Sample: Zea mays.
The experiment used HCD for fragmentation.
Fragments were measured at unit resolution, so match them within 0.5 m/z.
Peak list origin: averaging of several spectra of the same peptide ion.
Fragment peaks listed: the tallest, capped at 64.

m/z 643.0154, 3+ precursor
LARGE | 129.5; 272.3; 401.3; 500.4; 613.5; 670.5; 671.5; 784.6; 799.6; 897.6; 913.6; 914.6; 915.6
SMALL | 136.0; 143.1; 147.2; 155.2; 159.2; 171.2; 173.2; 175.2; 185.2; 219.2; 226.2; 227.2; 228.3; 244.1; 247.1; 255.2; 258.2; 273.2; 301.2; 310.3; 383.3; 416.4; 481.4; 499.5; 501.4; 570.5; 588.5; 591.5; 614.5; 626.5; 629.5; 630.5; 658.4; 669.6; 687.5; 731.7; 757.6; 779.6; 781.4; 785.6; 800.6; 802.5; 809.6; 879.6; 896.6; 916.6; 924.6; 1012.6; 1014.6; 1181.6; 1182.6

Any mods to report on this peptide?
Negative.

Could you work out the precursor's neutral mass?
1926.024 Da, i.e. (m/z − 1.00728) × 3.

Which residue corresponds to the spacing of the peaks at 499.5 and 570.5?
A difference of 71.0 is observed; it matches alanine (A), residue mass 71.0.

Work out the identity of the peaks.
- 175.2: y1 +R
- 272.3: y2 +P
- 401.3: y3 +E
- 500.4: y4 +V
- 613.5: y5 +L
- 670.5: y6 +G
- 799.6: y7 +E
- 913.6: y8 +N
- 1012.6: y9 +V
- 159.2: b2 +SA
- 258.2: b3 +V
- 499.5: b5 +KI
- 570.5: b6 +A
- 669.6: b7 +V
- 784.6: b8 +D
- 915.6: b9 +M
- 1014.6: b10 +V
- 629.5: b12^2+ +NE
- 255.2: y2-NH3
- 383.3: y3-H2O
- 781.4: y7-H2O
- 896.6: y8-NH3
- 481.4: b5-H2O
- 897.6: b9-H2O
- 501.4: y4 isotope
- 614.5: y5 isotope
- 671.5: y6 isotope
- 785.6: b8 isotope
- 800.6: y7 isotope
- 914.6: y8 isotope
- 916.6: b9 isotope

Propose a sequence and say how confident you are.
SAVKIAVDMVNEGLVEPR (firm, 99%)

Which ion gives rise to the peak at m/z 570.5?
At m/z 570.5 the ion is b6, which denotes the first 6 residues (SAVKIA), charge 1+.